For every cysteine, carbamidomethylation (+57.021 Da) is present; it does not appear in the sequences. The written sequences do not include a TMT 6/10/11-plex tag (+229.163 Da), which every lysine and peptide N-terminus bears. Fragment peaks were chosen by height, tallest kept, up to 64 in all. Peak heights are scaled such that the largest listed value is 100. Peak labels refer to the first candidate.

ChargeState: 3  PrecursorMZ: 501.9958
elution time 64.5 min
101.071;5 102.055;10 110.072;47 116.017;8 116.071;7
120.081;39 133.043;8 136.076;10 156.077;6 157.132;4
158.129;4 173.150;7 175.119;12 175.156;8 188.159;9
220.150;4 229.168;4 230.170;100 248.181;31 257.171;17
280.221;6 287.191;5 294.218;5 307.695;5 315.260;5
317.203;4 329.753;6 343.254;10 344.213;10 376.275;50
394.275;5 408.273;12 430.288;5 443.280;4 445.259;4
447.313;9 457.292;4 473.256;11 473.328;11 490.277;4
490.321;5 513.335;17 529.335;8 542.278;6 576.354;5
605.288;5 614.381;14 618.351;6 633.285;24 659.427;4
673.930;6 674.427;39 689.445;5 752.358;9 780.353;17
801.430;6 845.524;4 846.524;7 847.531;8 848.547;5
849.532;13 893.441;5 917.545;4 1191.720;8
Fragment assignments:
ion	m/z
Imm-E	102.055
whole tag	230.170
b1^2	294.218
y1	376.275
b3^2	408.273
y2-17	430.288
y2	447.313
b5^2	529.335
y3	576.354
y4	689.445
y6	917.545
Shortlist:
#1 KVELEAK (70%)
Neutral mass: 1502.966 Da

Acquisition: Biological source: Equus caballus. The sample: material: saliva; mixed conditions: acute abdominal disease and healthy horses with pooled internal standard. Digestion was done with trypsin. Spectrometer: Q Exactive Plus.